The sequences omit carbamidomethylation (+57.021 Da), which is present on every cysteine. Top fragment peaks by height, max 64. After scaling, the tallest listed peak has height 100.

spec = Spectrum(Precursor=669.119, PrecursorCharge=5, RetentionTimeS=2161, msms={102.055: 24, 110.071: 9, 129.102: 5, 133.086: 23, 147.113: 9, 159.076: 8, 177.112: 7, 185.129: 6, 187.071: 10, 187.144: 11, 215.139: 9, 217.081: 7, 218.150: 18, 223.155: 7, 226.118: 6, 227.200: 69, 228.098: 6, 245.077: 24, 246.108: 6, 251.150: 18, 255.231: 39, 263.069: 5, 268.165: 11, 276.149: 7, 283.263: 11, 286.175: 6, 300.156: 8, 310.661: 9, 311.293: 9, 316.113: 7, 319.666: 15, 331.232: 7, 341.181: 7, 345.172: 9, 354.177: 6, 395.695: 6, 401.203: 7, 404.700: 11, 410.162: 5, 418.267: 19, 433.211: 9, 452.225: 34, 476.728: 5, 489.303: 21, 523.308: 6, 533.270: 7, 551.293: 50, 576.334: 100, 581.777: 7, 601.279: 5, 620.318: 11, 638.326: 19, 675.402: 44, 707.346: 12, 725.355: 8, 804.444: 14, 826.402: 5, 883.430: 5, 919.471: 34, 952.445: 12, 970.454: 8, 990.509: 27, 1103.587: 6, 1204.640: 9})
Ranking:
#1 HLSNVSSTGS[+79.9663]IDM[+15.9949]VDSPQLATLADEVSASLAK at M+2 (confidence 0.40)
#2 HLSNVSSTGSIDM[+15.9949]VDS[+79.9663]PQLATLADEVSASLAK at M+2 (confidence 0.35)
#3 HLSNVSST[+79.9663]GSIDM[+15.9949]VDSPQLATLADEVSASLAK at M+2 (confidence 0.20)
#4 HLSNVSS[+79.9663]TGSIDM[+15.9949]VDSPQLATLADEVSASLAK at M+2 (confidence 0.05)
Species: Homo sapiens
Peak annotations (best match): imm E = 102.055, imm H = 110.071, y1-H2O = 129.102, y1 = 147.113, TG internal = 159.076, LA internal = 185.129, AD internal = 187.071, TL-CO internal = 187.144, TL internal = 215.139, DE-CO internal = 217.081, y2 = 218.150, a2 = 223.155, PQ internal = 226.118, STG-H2O internal = 228.098, DE internal = 245.077, STG internal = 246.108, b2 = 251.150, DM[+15.9949] internal = 263.069, LAT-H2O internal = 268.165, b5++ = 276.149, LAT internal = 286.175, LAD internal = 300.156, b6-H2O++ = 310.661, ADE internal = 316.113, b6++ = 319.666, y3 = 331.232, b7-H2O++ = 354.177, TLAD internal = 401.203, b8-H2O++ = 404.700, y4 = 418.267, b9-H2O++ = 433.211, b4 = 452.225, b10-H3PO4++ = 476.728, y5 = 489.303, b11-H3PO4++ = 533.270, b5 = 551.293, y6 = 576.334, y29^5 = 601.279, b6-H2O = 620.318, b6 = 638.326, y7 = 675.402, b7-H2O = 707.346, b7 = 725.355, y8 = 804.444, b8 = 826.402, b9 = 883.430, y9 = 919.471, b10-H3PO4 = 952.445, y10 = 990.509, y11 = 1103.587, y12 = 1204.640

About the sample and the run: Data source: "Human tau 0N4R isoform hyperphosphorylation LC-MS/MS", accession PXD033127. The sample was sourced from Homo sapiens. Conditions of this sample: material: recombinant tau 0N4R protein; genotype: wild type tau; treatment: PKA then SAPK4 phosphorylation. Proteolytic enzyme: trypsin. Which instrument? Q Exactive.